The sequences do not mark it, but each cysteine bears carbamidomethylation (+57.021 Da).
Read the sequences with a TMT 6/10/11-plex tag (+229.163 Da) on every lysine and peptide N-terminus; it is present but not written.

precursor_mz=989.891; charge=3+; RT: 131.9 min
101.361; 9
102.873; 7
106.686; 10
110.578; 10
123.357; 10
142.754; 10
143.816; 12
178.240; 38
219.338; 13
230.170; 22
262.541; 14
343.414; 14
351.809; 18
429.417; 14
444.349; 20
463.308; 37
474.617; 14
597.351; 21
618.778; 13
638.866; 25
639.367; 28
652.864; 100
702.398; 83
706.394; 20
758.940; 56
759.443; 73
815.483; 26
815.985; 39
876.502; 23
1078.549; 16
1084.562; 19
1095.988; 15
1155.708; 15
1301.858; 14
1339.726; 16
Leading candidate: KESTSQGQVLLIFSDGLGGESK
Probability: 0.90
Mods: only the fixed ones
Chemical formula: C122[13C]12H222N29[15N]3O42
Matched intensity: 57%
Bond coverage: 8 of 21
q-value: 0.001
Source protein: VWFA domain-containing protein (COL6A6, A0ABI7ZNB0)
Species: Felis catus
Measured neutral mass: 2966.651 Da
Order taken from the database: K1-Q8, I12-F13, S14-D15, G16-L17, G18-E20, S21-K22
Ions assigned: 463.31 y2; 706.39 y5; 876.50 y7; 1078.55 y9; 652.86 b8(2+); 702.40 b9(2+); 758.94 b10(2+); 815.48 b11(2+); 230.17 cleaved tag; 759.44 b10(2+) iso1; 815.99 b11(2+) iso1

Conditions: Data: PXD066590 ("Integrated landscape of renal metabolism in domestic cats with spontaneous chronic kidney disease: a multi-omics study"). Source organism: Felis catus. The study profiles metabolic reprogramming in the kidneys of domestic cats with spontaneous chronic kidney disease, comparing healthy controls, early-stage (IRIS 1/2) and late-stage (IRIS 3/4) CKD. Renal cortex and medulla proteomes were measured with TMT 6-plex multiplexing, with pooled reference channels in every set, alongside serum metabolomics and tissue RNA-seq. Sample details: material: kidney medulla. Protein cleavage by trypsin. Data acquired on Orbitrap Fusion Lumos.